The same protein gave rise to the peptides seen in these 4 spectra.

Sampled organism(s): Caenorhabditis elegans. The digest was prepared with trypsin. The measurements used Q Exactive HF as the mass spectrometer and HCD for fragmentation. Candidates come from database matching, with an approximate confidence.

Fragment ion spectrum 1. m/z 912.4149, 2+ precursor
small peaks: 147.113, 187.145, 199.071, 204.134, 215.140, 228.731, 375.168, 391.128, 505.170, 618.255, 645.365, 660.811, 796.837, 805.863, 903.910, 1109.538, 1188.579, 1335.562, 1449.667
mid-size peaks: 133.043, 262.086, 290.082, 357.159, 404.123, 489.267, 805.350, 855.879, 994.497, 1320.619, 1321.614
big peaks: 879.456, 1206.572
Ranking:
  ITC[Carbamidomethyl]ENPDDSFRPSTGK	0.99
Fragment annotation:
m/z 147.113: y1+
m/z 204.134: y2+
m/z 489.267: y5+
m/z 645.365: y6+
m/z 879.456: y8+
m/z 994.497: y9+
m/z 1109.538: y10+
m/z 1206.572: y11+
m/z 1320.619: y12+
m/z 660.811: y12++
m/z 1449.667: y13+
m/z 805.350: y14++
m/z 855.879: y15++
m/z 215.140: b2+
m/z 375.168: b3+
m/z 618.255: b5+
m/z 1335.562: b11+
m/z 1188.579: y11-H2O+
m/z 796.837: y14-NH3++
m/z 357.159: b3-H2O+
m/z 187.145: a2+
m/z 903.910: p-NH3++
m/z 262.086: internal-TC[Carbamidomethyl]
m/z 290.082: internal-C[Carbamidomethyl]E
m/z 391.128: internal-TC[Carbamidomethyl]E
m/z 404.123: internal-C[Carbamidomethyl]EN
m/z 505.170: internal-TC[Carbamidomethyl]EN
m/z 133.043: imm. C(cam)
m/z 1321.614: y12+ isotope

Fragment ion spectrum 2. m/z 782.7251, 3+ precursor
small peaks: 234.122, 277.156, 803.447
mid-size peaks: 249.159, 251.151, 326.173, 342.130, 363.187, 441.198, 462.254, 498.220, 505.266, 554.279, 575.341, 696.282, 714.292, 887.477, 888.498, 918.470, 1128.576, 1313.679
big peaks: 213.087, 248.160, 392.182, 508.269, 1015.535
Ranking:
  LYDLPIDGDSELPDEVLVDTK	0.99
Fragment annotation:
m/z 248.160: y2+
m/z 363.187: y3+
m/z 462.254: y4+
m/z 575.341: y5+
m/z 803.447: y7+
m/z 918.470: y8+
m/z 1015.535: y9+
m/z 508.269: y9++
m/z 277.156: b2+
m/z 392.182: b3+
m/z 505.266: b4+
m/z 249.159: a2+
m/z 213.087: internal-PD
m/z 326.173: internal-DLP
m/z 342.130: internal-PDE
m/z 441.198: internal-PDEV
m/z 498.220: internal-PIDGD
m/z 554.279: internal-PDEVL

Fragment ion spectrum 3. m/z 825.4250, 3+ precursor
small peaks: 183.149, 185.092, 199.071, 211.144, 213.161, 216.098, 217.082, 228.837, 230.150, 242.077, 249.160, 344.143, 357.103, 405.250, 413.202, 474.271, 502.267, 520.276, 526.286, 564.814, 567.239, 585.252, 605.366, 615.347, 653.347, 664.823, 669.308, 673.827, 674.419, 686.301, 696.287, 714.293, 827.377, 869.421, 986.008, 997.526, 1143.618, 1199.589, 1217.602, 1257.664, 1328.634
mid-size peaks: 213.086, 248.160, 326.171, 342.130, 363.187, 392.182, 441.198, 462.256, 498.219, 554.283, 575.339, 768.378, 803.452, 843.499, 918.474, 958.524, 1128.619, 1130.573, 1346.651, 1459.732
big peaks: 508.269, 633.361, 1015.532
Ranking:
  KLYDLPIDGDSELPDEVLVDTK	0.99
Fragment annotation:
m/z 248.160: y2+
m/z 363.187: y3+
m/z 462.256: y4+
m/z 575.339: y5+
m/z 803.452: y7+
m/z 918.474: y8+
m/z 1128.619: y10+
m/z 564.814: y10++
m/z 1257.664: y11+
m/z 405.250: b3+
m/z 520.276: b4+
m/z 633.361: b5+
m/z 843.499: b7+
m/z 958.524: b8+
m/z 1130.573: b10+
m/z 1217.602: b11+
m/z 1346.651: b12+
m/z 673.827: b12++
m/z 1459.732: b13+
m/z 230.150: y2-H2O+
m/z 502.267: b4-H2O+
m/z 615.347: b5-H2O+
m/z 997.526: b9-H2O+
m/z 1199.589: b11-H2O+
m/z 1328.634: b12-H2O+
m/z 664.823: b12-H2O++
m/z 605.366: a5+
m/z 183.149: internal-LP-CO
m/z 185.092: internal-PD-CO
m/z 199.071: internal-SE-H2O
m/z 211.144: internal-LP
m/z 213.086: internal-PD
m/z 213.161: internal-VL
m/z 217.082: internal-SE
m/z 326.171: internal-DLP
m/z 342.130: internal-PDE
m/z 344.143: internal-DEV
m/z 392.182: internal-LYD
m/z 441.198: internal-PDEV
m/z 498.219: internal-PIDGD
m/z 554.283: internal-PDEVL
m/z 585.252: internal-PIDGDS
m/z 653.347: internal-PDEVLV

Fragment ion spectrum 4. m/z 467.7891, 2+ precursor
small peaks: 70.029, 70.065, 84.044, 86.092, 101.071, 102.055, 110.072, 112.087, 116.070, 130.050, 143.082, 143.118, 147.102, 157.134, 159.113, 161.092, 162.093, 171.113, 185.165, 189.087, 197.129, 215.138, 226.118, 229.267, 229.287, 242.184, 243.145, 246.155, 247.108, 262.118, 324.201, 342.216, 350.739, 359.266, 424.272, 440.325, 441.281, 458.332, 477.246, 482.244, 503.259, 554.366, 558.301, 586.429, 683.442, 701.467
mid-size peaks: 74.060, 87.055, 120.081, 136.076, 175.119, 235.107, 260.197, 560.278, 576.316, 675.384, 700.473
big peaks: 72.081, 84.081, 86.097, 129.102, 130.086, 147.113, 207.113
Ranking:
  SFNKVVLK	0.99
Fragment annotation:
m/z 147.113: y1+
m/z 260.197: y2+
m/z 359.266: y3+
m/z 458.332: y4+
m/z 586.429: y5+
m/z 700.473: y6+
m/z 350.739: y6++
m/z 424.272: y7++
m/z 235.107: b2+
m/z 477.246: b4+
m/z 576.316: b5+
m/z 675.384: b6+
m/z 129.102: y1-H2O+
m/z 130.086: y1-NH3+
m/z 242.184: y2-H2O+
m/z 440.325: y4-H2O+
m/z 683.442: y6-NH3+
m/z 558.301: b5-H2O+
m/z 207.113: a2+
m/z 243.145: internal-NK
m/z 262.118: internal-FN
m/z 342.216: internal-NKV
m/z 441.281: internal-NKVV
m/z 72.081: imm. V
m/z 84.081: imm. K-NH3
m/z 86.097: imm. L/I
m/z 87.055: imm. N
m/z 120.081: imm. F

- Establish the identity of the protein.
  Acetyl-CoA carboxylase (pod-2, H2L0M0).